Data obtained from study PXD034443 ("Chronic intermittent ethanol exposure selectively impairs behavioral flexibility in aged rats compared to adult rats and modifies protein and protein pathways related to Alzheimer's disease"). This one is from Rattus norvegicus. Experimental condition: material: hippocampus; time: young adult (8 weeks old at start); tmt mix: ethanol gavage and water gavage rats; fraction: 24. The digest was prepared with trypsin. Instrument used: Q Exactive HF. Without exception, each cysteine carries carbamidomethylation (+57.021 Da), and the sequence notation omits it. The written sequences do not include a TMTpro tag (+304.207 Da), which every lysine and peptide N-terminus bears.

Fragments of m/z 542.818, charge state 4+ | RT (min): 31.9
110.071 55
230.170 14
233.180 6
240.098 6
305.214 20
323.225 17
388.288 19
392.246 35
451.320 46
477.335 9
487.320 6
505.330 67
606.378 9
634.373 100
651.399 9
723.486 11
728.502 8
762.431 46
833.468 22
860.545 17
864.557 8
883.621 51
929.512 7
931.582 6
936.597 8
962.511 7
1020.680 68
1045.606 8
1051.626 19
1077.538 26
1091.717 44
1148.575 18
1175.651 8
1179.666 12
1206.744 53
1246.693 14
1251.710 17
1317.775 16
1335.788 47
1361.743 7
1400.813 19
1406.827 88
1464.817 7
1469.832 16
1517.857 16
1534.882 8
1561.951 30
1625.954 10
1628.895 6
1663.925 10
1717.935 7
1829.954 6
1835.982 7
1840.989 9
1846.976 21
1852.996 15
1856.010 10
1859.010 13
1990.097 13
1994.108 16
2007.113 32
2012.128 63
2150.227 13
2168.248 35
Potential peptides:
#1 SIEQAEDAHKK, probability 0.99
Formula: C76[13C]21H161N19[15N]6O29
Matched intensity: 63%
Cleavages seen: 10 of 10
Residues the ladder does not order: none
Labelled peaks:
  110.071 imm H
  305.214 whole tag
  392.246 b1
  451.320 y1
  477.335 a2
  487.320 b2-H2O
  505.330 b2
  606.378 a3
  634.373 b3
  762.431 b4
  833.468 b5
  883.621 y2
  962.511 b6
  1020.680 y3
  1077.538 b7
  1091.717 y4
  1148.575 b8
  1206.744 y5
  1317.775 y6-H2O
  1335.788 y6
  1406.827 y7
  1517.857 y8-NH3
  1534.882 y8
  1663.925 y9
  1717.935 b10
  2168.248 p